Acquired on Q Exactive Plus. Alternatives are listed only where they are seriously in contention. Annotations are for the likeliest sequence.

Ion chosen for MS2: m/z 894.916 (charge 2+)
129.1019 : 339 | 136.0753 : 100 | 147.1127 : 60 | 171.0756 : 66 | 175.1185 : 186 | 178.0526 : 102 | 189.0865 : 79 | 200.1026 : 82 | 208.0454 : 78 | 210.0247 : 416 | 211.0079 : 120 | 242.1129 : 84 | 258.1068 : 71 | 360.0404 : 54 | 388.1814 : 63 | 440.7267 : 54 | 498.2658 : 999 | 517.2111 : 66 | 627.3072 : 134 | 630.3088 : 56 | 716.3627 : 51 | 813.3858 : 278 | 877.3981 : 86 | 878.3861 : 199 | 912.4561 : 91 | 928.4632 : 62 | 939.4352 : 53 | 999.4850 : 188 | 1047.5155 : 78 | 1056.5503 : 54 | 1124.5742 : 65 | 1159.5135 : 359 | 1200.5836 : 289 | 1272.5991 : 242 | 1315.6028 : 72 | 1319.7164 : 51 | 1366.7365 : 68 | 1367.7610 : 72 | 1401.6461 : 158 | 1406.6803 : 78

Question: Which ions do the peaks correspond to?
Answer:
y1+	175.12
y4+	498.27
y5+	627.31
y6+	813.39
y7+	912.46
y8+	999.49
y9+	1159.51
y10+	1272.60
y11+	1401.65
b2+	189.09
b4+	388.18
b6+	630.31
b2-H2O+	171.08
b3-H2O+	242.11
internal AQ	200.10
internal QE	258.11

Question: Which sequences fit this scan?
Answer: {"TSAQELC[+57.0215]SVWEPPER": "firm, 99%"}

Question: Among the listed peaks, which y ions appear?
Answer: y1, y4, y5, y6, y7, y8, y9, y10 and y11.

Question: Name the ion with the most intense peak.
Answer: The peak at m/z 498.2658 comes from y4+, that is, the last 4 residues (PPER), charge 1+.